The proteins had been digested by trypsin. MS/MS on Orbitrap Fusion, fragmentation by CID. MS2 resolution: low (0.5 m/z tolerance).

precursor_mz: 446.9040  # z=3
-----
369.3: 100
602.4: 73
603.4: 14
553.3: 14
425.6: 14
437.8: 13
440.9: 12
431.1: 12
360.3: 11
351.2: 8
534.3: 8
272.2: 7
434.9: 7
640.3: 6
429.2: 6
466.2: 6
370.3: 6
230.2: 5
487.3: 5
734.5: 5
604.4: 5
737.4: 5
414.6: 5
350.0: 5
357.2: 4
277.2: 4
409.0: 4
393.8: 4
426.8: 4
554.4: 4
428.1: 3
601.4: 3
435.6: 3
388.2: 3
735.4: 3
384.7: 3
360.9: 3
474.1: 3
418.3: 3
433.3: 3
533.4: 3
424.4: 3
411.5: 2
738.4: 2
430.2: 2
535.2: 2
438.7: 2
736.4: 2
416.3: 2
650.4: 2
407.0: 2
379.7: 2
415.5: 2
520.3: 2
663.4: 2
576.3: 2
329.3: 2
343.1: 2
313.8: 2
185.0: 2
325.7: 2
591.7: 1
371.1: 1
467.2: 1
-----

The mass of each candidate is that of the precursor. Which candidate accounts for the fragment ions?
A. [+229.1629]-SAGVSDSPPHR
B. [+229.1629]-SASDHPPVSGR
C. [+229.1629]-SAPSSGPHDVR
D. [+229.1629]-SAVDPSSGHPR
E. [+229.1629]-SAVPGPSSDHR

Option D. Ion matches (b and y): 2 for A, 3 for B, 4 for C, 13 for D and 6 for E.

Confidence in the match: 99%
What each peak is: [(272.2, "y2+"), (277.2, "y5++"), (360.3, "a2+"), (369.3, "y7++"), (388.2, "b2+"), (426.8, "y8++"), (440.9, "precursor-H2O+++"), (466.2, "y4+"), (467.2, "y4+ isotope"), (487.3, "b3+"), (534.3, "b9++"), (553.3, "y5+"), (554.4, "y5+ isotope"), (602.4, "b4+"), (603.4, "b4+ isotope"), (640.3, "y6+"), (737.4, "y7+"), (738.4, "y7+ isotope")]